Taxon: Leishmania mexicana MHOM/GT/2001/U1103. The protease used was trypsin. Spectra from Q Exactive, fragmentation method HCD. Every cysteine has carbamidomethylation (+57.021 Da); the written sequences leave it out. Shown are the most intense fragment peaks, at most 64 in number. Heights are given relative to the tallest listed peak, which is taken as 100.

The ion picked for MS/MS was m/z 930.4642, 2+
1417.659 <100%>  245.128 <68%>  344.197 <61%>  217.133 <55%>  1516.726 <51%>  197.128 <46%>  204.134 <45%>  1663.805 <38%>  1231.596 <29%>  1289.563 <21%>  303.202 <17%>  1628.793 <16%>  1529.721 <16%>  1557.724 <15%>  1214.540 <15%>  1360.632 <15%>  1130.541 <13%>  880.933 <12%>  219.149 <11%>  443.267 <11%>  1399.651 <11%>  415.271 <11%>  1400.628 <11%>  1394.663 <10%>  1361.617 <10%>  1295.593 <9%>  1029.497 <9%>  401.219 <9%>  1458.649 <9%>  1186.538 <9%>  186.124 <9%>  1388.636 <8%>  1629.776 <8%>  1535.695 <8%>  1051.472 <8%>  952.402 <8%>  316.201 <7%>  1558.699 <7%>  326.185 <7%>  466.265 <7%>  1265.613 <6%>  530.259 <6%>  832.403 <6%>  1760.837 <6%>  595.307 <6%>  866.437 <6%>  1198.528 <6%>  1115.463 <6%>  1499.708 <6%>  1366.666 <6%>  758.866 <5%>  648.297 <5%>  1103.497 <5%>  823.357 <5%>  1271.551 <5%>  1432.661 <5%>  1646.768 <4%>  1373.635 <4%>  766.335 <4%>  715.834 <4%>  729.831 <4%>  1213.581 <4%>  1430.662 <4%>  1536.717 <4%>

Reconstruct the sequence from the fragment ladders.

Neutral mass 1858.914 Da (precursor m/z 930.4642, 2+).

Reading the y ions from the C-terminus, with water plus a proton (19.018) as the start:
y2 204.134: +185.116 = perhaps G + K (order unknown)
y3 303.202: +99.068 = V
y4 466.265: +163.063 = Y
y5 595.307: +129.042 = E
y7 866.437: +271.130 = perhaps D + R (order unknown)
y8 1029.497: +163.060 = Y
y9 1130.541: +101.044 = T
y10 1231.596: +101.055 = T
y11 1360.632: +129.036 = E
y12 1417.659: +57.027 = G
y13 1516.726: +99.067 = V
y14 1663.805: +147.079 = F
Beyond the last y ion, up to the whole peptide (MH+): 196.12 = perhaps P + V (order unknown)

b series from the N-terminal end, starting value H+ (1.007):
b2 197.128: +196.121 = perhaps P + V (order unknown)
b3 344.197: +147.069 = F
b4 443.267: +99.070 = V
b 1265.613: +822.346 = a gap, left open
b 1394.663: +129.050 = E
b 1557.724: +163.061 = Y
From the last b ion up to MH+ less water: 284.19 = perhaps K + R (order unknown)

What the steps support is [196.121]FVGETTY[271.130]EYV[185.116]; they leave the rest open.

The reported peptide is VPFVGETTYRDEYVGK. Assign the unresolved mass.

Gap 196.121 -> VP (196.121)
Gap 271.130 -> RD (271.128)
Gap 185.116 -> GK (185.116)
The whole peptide comes to 1858.910 Da, against 1858.914 measured.

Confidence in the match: 0.99
Peak identities:
m/z 1417.659: y(12)
m/z 245.128: int. PF
m/z 344.197: b(3)
m/z 217.133: int. PF-28
m/z 1516.726: y(13)
m/z 197.128: b(2)
m/z 204.134: y(2)
m/z 1663.805: y(14)
m/z 1231.596: y(10)
m/z 303.202: y(3)
m/z 1529.721: a(13)
m/z 1557.724: b(13)
m/z 1360.632: y(11)
m/z 1130.541: y(9)
m/z 880.933: y(15)^2+
m/z 443.267: b(4)
m/z 1399.651: y(12)-18
m/z 415.271: a(4)
m/z 1400.628: y(12)-17
m/z 1394.663: b(12)
m/z 1029.497: y(8)
m/z 401.219: int. PFVG
m/z 186.124: y(2)-18
m/z 316.201: a(3)
m/z 326.185: b(3)-18
m/z 466.265: y(4)
m/z 1265.613: b(11)
m/z 530.259: int. PFVGE
m/z 832.403: y(14)^2+
m/z 1760.837: y(15)
m/z 595.307: y(5)
m/z 866.437: y(7)
m/z 1499.708: y(13)-17
m/z 1366.666: a(12)
m/z 758.866: y(13)^2+
m/z 1646.768: y(14)-17
m/z 1213.581: y(10)-18